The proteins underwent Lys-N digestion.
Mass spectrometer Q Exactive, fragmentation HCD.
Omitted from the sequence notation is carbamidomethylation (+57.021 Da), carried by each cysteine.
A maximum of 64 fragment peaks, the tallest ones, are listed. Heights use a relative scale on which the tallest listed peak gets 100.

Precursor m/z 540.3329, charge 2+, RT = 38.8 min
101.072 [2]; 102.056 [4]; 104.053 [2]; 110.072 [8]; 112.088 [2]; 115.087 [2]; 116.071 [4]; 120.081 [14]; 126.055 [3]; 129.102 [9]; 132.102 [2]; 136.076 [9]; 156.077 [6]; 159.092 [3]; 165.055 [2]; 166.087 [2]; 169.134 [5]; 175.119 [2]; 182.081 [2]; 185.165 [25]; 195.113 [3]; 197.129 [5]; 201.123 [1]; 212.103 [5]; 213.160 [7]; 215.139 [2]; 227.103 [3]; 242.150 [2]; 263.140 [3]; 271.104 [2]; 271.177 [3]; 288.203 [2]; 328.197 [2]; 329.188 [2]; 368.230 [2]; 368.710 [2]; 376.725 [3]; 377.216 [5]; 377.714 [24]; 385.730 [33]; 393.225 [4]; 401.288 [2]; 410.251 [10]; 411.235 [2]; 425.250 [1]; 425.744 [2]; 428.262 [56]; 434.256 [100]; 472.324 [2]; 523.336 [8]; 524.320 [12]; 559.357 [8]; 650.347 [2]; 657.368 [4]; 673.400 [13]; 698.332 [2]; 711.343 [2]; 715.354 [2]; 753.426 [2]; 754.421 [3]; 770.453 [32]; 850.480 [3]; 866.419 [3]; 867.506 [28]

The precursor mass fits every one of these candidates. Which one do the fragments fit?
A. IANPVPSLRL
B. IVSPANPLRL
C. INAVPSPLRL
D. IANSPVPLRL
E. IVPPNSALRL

Option: E; peptide: IVPPNSALRL.

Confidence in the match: secure
Ions assigned:
y1	132.102
y2	288.203
y3	401.288
y4	472.324
y5	559.357
y6	673.400
y7	770.453
y7++	385.730
y8	867.506
y8++	434.256
b2	213.160
y2-NH3	271.177
y6-H2O++	328.197
y7-NH3	753.426
y7-H2O++	376.725
y7-NH3++	377.216
y8-NH3	850.480
y8-H2O++	425.250
y8-NH3++	425.744
a2	185.165
int(VP-CO)	169.134
int(PP)	195.113
int(VP)	197.129
int(PN)	212.103
int(SALR)	428.262
Imm-R-NH3	112.088